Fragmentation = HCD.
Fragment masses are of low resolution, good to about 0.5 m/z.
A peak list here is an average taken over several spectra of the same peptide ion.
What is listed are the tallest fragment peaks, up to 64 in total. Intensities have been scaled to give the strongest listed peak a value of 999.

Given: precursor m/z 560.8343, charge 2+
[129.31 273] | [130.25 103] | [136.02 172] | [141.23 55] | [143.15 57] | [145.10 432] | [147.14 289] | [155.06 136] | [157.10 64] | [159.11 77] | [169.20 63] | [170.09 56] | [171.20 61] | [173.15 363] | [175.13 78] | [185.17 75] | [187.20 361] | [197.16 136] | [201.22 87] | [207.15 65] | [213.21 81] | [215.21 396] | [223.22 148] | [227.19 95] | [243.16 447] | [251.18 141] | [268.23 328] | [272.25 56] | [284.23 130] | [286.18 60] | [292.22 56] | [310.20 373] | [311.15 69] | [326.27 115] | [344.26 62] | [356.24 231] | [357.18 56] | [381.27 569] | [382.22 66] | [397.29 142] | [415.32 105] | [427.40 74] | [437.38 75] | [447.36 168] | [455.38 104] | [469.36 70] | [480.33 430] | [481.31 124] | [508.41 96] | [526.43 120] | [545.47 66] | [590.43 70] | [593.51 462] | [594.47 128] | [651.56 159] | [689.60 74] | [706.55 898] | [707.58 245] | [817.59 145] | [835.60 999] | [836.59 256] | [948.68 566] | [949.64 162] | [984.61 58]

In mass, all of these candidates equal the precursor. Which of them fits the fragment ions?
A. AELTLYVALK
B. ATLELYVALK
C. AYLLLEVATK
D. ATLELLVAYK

The answer is D. Series b and y, matched ions: 5 for A, 8 for B, 1 for C and 11 for D.

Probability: 99%
Peak identities: Y immonium = 136.02; a2 = 145.10; y1 = 147.14; b2-H2O = 155.06; b2 = 173.15; b3-H2O = 268.23; b3 = 286.18; y2-H2O = 292.22; y2 = 310.20; y3 = 381.27; y3 isotope = 382.22; b4-H2O = 397.29; b4 = 415.32; y4 = 480.33; y4 isotope = 481.31; y5 = 593.51; y5 isotope = 594.47; y6-NH3 = 689.60; y6 = 706.55; y6 isotope = 707.58; y7-H2O = 817.59; y7 = 835.60; y7 isotope = 836.59; y8 = 948.68; y8 isotope = 949.64